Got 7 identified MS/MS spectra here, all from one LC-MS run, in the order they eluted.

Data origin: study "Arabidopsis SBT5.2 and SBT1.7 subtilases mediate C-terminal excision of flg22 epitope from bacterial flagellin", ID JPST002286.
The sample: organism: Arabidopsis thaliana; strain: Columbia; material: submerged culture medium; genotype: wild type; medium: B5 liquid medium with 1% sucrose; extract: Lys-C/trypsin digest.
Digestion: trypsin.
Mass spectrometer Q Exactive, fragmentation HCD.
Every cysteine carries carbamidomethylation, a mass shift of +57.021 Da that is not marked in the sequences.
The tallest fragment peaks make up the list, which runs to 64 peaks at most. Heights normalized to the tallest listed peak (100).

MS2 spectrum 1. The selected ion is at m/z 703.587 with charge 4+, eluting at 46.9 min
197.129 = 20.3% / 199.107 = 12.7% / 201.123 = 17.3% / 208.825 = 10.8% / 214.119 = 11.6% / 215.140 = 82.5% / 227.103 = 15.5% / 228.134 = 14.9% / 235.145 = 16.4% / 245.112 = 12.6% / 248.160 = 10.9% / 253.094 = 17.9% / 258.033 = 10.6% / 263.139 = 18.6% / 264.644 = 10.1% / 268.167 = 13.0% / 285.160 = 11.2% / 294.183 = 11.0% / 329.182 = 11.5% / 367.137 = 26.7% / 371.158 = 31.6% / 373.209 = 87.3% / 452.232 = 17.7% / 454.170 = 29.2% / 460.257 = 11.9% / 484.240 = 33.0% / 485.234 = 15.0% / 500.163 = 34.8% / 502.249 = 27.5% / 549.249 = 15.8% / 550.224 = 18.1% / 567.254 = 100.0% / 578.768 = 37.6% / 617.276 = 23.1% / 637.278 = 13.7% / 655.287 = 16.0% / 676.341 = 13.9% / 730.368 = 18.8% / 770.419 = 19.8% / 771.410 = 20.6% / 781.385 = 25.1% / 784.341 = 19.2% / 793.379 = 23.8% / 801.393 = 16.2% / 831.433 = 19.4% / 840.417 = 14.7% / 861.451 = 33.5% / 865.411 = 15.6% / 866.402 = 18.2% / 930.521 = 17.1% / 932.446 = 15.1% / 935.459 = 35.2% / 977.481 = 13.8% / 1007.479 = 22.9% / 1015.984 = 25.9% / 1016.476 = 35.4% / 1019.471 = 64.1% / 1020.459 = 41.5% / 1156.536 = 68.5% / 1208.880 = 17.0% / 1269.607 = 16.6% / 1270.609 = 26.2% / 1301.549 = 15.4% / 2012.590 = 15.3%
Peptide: TILSNHDPGFGSGSATIHSMALDEPEK
Estimated confidence: confident
Elemental formula: C120H187N33O43S
Intensity explained: 51%
Residues whose order the peaks leave open: T1-I2, L3-D7, P8-G9, G11-S12, G13-T16, P25-K27
Fragment matches:
373.209 → y(3)
215.140 → b(2)
1156.536 → y(10)
1019.471 → y(9)
578.768 → y(10)^2+
935.459 → b(9)
484.240 → y(4)-H2O
454.170 → internal SNHD
502.249 → y(4)
367.137 → internal NHD
1015.984 → y(20)^2+
781.385 → b(7)
793.379 → y(15)^2+
617.276 → y(5)
1007.479 → y(20)-NH3^2+
197.129 → b(2)-H2O
730.368 → y(6)
866.402 → y(25)^3+
253.094 → internal HD
201.123 → internal LS
1269.607 → y(11)
801.393 → y(7)
865.411 → y(17)^2+
227.103 → internal EP
932.446 → y(8)
199.107 → internal EP-CO

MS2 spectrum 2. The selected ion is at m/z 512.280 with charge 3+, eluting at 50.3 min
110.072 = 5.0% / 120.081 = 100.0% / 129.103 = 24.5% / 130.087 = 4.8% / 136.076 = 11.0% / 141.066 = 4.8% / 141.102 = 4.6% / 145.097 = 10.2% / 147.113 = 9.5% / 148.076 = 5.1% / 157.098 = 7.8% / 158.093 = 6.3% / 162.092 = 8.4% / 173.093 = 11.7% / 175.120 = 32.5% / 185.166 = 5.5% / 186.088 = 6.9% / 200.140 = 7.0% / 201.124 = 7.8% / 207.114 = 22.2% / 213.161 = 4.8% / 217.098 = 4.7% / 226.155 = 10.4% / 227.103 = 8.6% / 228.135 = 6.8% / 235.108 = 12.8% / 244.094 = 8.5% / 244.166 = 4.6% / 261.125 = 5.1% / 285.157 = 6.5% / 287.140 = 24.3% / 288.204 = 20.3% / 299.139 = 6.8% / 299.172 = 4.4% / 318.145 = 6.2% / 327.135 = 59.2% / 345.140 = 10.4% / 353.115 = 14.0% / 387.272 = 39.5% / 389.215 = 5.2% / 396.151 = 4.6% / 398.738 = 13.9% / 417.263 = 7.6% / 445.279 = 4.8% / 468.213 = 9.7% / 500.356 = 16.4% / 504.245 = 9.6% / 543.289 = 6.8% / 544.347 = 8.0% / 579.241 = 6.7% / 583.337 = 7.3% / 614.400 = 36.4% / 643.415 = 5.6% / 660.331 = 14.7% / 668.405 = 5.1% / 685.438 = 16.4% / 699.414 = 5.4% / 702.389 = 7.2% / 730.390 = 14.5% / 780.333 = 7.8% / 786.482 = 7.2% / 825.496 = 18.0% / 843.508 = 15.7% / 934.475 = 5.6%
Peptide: FSTAGDIGTANIVLR
Estimated confidence: confident
Elemental formula: C67H111N19O22
Intensity explained: 54%
Residues whose order the peaks leave open: F1-S2, T3-D6
Fragment matches:
120.081 → imm F
387.272 → y(3)
614.400 → y(5)
175.120 → y(1)
207.114 → a(2)
288.204 → y(2)
825.496 → y(8)-H2O
685.438 → y(6)
500.356 → y(4)
843.508 → y(8)
235.108 → b(2)
173.093 → internal TA
345.140 → internal TAGD
145.097 → internal TA-CO
244.094 → internal AGD
786.482 → y(7)
200.140 → internal NI-CO
186.088 → internal AN
228.135 → internal NI
579.241 → b(6)
158.093 → y(1)-NH3
318.145 → b(3)-H2O
185.166 → internal IV-CO
668.405 → y(6)-NH3
213.161 → internal IV
217.098 → b(2)-H2O
299.172 → internal ANI

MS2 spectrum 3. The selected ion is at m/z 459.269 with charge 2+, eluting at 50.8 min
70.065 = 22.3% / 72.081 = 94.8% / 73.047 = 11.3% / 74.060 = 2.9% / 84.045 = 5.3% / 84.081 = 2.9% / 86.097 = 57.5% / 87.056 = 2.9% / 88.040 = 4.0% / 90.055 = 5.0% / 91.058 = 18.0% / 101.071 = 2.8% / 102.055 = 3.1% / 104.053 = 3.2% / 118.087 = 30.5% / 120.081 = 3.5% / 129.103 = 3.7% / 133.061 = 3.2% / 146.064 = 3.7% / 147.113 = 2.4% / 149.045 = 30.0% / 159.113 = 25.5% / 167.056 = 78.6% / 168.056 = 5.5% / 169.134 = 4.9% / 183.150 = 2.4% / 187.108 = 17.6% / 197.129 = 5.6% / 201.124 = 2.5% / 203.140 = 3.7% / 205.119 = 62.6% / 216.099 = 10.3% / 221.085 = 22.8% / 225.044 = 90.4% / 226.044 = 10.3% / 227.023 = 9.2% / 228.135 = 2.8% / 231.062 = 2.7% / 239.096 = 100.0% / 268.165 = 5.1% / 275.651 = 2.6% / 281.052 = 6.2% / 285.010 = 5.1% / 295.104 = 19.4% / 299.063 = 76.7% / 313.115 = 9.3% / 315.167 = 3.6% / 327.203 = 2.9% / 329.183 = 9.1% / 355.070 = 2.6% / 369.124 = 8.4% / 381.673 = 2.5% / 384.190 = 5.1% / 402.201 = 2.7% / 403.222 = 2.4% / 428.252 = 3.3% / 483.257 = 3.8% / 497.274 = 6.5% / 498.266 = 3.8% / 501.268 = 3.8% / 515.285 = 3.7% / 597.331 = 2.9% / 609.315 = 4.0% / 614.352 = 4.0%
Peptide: VSVTNIVSV
Estimated confidence: confident
Elemental formula: C40H72N10O14
Intensity explained: 35%
Protein match: F9D12.8 protein (F9D12.8, O81493)
Residues whose order the peaks leave open: V1-S2, V3-N5
Fragment matches:
72.081 → imm V
205.119 → y(2)
86.097 → imm L/I
118.087 → y(1)
159.113 → a(2)
187.108 → b(2)
329.183 → internal TNI
268.165 → b(3)-H2O
614.352 → b(6)
501.268 → b(5)
483.257 → b(5)-H2O
315.167 → internal VTN
428.252 → internal VTNI
87.056 → imm N
327.203 → internal NIV
597.331 → b(6)-NH3
74.060 → imm T
402.201 → internal SVTN

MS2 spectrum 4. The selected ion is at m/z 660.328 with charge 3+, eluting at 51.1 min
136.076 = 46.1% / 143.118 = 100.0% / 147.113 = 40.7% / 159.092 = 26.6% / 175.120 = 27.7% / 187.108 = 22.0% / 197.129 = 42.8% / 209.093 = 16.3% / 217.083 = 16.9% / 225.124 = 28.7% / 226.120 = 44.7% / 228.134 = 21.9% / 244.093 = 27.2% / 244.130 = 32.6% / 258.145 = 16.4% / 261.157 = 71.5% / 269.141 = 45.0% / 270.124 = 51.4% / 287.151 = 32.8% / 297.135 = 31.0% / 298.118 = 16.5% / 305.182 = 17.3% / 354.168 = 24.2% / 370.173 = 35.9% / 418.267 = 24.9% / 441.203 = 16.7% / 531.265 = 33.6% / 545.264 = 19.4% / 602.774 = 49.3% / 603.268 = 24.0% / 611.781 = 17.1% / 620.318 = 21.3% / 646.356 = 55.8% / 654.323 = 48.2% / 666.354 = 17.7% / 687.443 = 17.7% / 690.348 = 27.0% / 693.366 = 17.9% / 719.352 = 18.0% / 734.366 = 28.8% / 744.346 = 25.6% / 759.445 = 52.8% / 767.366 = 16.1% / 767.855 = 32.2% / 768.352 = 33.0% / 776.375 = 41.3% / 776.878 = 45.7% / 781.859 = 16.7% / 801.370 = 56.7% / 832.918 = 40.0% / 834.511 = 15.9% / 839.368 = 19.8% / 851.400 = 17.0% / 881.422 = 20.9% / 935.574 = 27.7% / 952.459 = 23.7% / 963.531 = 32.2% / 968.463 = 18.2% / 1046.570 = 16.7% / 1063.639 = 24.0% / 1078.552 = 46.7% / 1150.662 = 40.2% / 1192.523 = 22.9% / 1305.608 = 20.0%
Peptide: QWLNEIDRYASENVNK
Estimated confidence: probable
Elemental formula: C86H131N25O29
Intensity explained: 34%
Residues whose order the peaks leave open: Q1-W2, E5-A10, S11-V14
Fragment matches:
261.157 → y(2)
801.370 → b(13)-H2O^2+
654.323 → p-H2O^3+
136.076 → imm Y
776.878 → y(13)^2+ isotope
776.375 → y(13)^2+
147.113 → y(1)
832.918 → y(14)^2+
768.352 → y(13)-NH3^2+ isotope
287.151 → a(2)
244.130 → y(2)-NH3
767.855 → y(13)-NH3^2+
297.135 → b(2)-H2O
690.348 → y(6)
159.092 → imm W
881.422 → b(7)-H2O
719.352 → y(12)^2+
851.400 → b(14)-NH3^2+
298.118 → b(2)-NH3

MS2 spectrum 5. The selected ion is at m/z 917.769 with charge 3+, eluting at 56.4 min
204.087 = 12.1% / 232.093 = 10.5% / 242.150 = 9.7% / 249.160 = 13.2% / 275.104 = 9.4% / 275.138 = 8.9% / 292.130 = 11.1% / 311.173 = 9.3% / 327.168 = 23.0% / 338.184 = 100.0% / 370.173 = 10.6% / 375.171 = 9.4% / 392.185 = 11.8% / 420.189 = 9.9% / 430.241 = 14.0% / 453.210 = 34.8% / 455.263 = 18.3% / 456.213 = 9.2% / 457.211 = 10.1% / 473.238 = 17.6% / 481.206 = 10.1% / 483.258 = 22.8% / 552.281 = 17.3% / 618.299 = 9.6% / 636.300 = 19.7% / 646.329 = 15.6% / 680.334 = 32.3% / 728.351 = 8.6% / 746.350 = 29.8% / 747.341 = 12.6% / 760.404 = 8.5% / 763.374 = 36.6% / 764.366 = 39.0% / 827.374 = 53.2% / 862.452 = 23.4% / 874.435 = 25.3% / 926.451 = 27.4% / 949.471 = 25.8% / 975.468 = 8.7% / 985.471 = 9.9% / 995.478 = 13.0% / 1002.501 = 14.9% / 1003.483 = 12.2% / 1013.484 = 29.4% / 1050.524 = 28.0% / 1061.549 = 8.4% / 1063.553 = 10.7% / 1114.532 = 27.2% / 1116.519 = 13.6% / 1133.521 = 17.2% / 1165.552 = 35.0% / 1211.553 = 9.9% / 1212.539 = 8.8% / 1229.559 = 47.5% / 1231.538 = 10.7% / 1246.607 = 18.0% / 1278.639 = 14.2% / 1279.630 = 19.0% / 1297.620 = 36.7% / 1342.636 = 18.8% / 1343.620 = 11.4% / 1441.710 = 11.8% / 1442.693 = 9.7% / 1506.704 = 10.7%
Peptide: SGSIQYQPTGGGIYLDTSVM(+15.99)QVDYR
Estimated confidence: confident
Elemental formula: C119H183N31O42S
Intensity explained: 71%
Residues whose order the peaks leave open: S1-S3, I4-Q5, P8-G12, Y24-R25
Fragment matches:
338.184 → y(2)
827.374 → y(6)
1229.559 → y(10)
764.366 → b(7)
763.374 → y(6)-CH4SO
1165.552 → y(10)-CH4SO
453.210 → y(3)
680.334 → y(5)
746.350 → b(7)-H2O
1013.484 → y(8)
1050.524 → y(9)-CH4SO
926.451 → y(7)
1114.532 → y(9)
949.471 → y(8)-CH4SO
327.168 → b(4)-H2O
483.258 → internal PTGGGI
636.300 → b(6)
1342.636 → y(11)
1246.607 → b(13)
473.238 → b(5)
552.281 → y(4)
1133.521 → b(12)
1278.639 → y(11)-CH4SO
995.478 → y(8)-H2O
747.341 → b(7)-NH3
1441.710 → y(12)-CH4SO
392.185 → internal YLD
292.130 → internal QY
370.173 → internal PTGGG
232.093 → b(3)
1211.553 → y(10)-H2O
420.189 → internal QYQ
985.471 → y(18)-H2O^2+
242.150 → internal IQ
618.299 → b(6)-H2O
375.171 → internal VM(+15.99)Q
456.213 → b(5)-NH3
1212.539 → y(10)-NH3

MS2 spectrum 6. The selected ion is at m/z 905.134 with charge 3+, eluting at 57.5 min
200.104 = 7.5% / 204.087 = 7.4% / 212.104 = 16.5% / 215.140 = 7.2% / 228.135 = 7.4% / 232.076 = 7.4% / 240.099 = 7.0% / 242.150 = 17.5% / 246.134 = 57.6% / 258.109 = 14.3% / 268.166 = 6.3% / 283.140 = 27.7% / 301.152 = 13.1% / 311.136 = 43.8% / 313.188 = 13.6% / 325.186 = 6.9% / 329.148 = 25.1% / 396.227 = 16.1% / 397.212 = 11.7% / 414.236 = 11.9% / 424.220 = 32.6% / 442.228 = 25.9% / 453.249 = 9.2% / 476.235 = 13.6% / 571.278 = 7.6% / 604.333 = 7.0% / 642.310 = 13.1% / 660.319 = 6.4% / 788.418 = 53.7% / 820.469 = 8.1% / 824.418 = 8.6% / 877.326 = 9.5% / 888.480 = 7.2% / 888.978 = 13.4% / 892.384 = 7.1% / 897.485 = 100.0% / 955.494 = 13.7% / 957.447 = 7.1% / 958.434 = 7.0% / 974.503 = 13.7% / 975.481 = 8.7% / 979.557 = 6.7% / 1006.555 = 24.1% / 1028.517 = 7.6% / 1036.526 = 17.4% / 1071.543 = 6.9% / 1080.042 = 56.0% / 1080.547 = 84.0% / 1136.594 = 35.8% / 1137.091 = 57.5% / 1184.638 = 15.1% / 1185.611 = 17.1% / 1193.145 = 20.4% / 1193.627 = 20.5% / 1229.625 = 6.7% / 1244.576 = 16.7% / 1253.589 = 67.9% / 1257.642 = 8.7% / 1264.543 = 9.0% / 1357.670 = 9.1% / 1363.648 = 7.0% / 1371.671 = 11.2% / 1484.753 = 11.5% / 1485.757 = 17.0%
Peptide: EAGALLSYDPNLREPLWPSKEEAK
Estimated confidence: probable
Elemental formula: C122H189N31O39
Intensity explained: 62%
Protein match: Probable fructokinase-1 (At2g31390, Q9SID0)
Residues whose order the peaks leave open: E1-G3, Y8-D9, P10-E14, P15-L16, P18-S19, E21-K24
Fragment matches:
897.485 → y(15)^2+
1080.547 → y(18)^2+ isotope
1137.091 → y(19)^2+ isotope
1080.042 → y(18)^2+
788.418 → y(7)
311.136 → b(4)-H2O
1136.594 → y(19)^2+
424.220 → b(5)-H2O
442.228 → b(5)
329.148 → b(4)
1193.145 → y(20)^2+
242.150 → internal GAL
1036.526 → y(17)^2+
212.104 → internal PN
1184.638 → y(10)
258.109 → b(3)
974.503 → y(8)
313.188 → internal PSK
476.235 → y(4)
888.978 → y(15)-NH3^2+
642.310 → internal PSKEEA
301.152 → a(4)
414.236 → a(5)
571.278 → internal PSKEE
200.104 → internal AGA
228.135 → internal NL
888.480 → y(15)-H2O^2+
604.333 → y(5)
240.099 → b(3)-H2O
325.186 → internal PNL
1071.543 → y(18)-NH3^2+

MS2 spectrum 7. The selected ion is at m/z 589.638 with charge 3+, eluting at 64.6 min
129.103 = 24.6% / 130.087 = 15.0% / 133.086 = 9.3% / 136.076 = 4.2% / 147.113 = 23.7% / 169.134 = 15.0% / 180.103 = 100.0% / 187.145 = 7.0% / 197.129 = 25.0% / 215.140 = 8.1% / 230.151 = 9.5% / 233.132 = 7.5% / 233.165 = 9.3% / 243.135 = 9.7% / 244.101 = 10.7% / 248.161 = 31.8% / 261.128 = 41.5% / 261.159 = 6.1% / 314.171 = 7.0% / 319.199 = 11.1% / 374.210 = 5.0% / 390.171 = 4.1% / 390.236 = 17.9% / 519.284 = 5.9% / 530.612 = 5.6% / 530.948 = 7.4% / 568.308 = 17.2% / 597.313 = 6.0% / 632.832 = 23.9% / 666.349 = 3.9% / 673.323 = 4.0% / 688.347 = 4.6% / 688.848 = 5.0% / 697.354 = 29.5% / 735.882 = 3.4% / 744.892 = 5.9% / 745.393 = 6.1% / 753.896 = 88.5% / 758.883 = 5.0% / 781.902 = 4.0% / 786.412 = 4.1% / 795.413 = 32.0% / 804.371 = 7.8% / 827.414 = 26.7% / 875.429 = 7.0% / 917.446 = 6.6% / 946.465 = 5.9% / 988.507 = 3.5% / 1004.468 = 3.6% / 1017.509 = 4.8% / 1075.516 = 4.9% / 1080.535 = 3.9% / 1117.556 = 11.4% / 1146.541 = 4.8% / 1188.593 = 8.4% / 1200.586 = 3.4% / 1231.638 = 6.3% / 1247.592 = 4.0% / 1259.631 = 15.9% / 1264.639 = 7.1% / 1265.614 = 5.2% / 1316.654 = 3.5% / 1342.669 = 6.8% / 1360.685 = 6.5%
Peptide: IM(+15.99)LEAIEREFEAATK
Estimated confidence: confident
Elemental formula: C77H127N19O26S
Intensity explained: 61%
Residues whose order the peaks leave open: E7-E9
Fragment matches:
753.896 → y(13)^2+
261.128 → b(2)
795.413 → y(14)-CH4SO^2+
248.161 → y(2)
697.354 → y(12)^2+
827.414 → y(14)^2+
197.129 → b(2)-CH4SO
129.103 → y(1)-H2O
632.832 → y(11)^2+
147.113 → y(1)
390.236 → y(4)
568.308 → p-CH4SO^3+
130.087 → y(1)-NH3
319.199 → y(3)
243.135 → internal LE
230.151 → y(2)-H2O
215.140 → internal LE-CO
233.132 → a(2)
314.171 → internal LEA
745.393 → y(13)-H2O^2+ isotope
597.313 → y(10)^2+
744.892 → y(13)-H2O^2+
519.284 → y(5)
374.210 → b(3)
688.848 → y(12)-H2O^2+ isotope
688.347 → y(12)-H2O^2+
390.171 → internal M(+15.99)LE
1080.535 → y(9)
666.349 → y(6)